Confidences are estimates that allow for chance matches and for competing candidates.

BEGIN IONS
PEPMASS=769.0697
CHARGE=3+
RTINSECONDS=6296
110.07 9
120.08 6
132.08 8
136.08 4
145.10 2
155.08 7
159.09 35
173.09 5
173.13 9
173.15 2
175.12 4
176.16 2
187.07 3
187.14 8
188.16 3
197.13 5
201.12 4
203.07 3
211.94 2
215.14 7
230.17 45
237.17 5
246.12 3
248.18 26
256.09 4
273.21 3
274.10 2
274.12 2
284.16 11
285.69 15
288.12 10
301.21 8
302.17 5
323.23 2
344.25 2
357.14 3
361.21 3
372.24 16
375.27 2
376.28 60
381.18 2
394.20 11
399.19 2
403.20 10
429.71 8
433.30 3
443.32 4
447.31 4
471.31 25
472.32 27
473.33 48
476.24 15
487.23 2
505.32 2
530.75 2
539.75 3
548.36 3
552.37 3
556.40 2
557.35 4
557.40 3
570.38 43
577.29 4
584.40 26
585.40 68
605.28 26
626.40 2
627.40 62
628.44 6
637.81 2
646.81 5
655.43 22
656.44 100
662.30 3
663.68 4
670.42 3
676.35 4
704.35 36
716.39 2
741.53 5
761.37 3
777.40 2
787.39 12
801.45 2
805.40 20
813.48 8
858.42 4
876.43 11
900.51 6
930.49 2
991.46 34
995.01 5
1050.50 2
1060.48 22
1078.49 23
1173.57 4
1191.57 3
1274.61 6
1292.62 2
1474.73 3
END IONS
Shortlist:
#1 (+229.16)-MDEVTADSITLSWGPPK(+229.16) (confident, 99%)
Chemical formula: C97[13C]8H167N21[15N]2O32S
Share of listed intensity explained: 58%
Cleavages seen: 16 of 16
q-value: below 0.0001
Residues whose order the peaks leave open: none
Fragment annotation: int TA-28 145.10 | int GP 155.08 | immonium W 159.09 | int TA 173.09 | int VT-28 173.13 | int AD 187.07 | int IT-28 187.14 | int IT-18 197.13 | int VT 201.12 | int DS 203.07 | int IT 215.14 | whole tag 230.17 | y(2)^2 237.17 | int SW-28 246.12 | int ADS-18 256.09 | int ADS 274.10 | int SW 274.12 | int SIT-18 284.16 | y(3)^2 285.69 | int TAD 288.12 | int SIT 302.17 | b(1) 361.21 | y(1) 376.28 | y(2) 473.33 | b(2) 476.24 | y(3)-18 552.37 | y(3) 570.38 | a(3) 577.29 | b(3) 605.28 | y(4) 627.40 | a(4) 676.35 | b(4) 704.35 | a(5) 777.40 | b(5)-18 787.39 | y(13)^2 801.45 | b(5) 805.40 | y(5) 813.48 | b(6)-18 858.42 | b(6) 876.43 | y(6) 900.51 | b(7) 991.46 | a(8) 1050.50 | b(8)-18 1060.48 | b(8) 1078.49 | b(9)-18 1173.57 | b(9) 1191.57 | b(10)-18 1274.61 | b(10) 1292.62 | b(12)-18 1474.73

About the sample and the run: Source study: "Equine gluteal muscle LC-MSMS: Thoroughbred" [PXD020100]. The sample was sourced from Equus caballus. Protease used: trypsin. Measured on Q Exactive HF.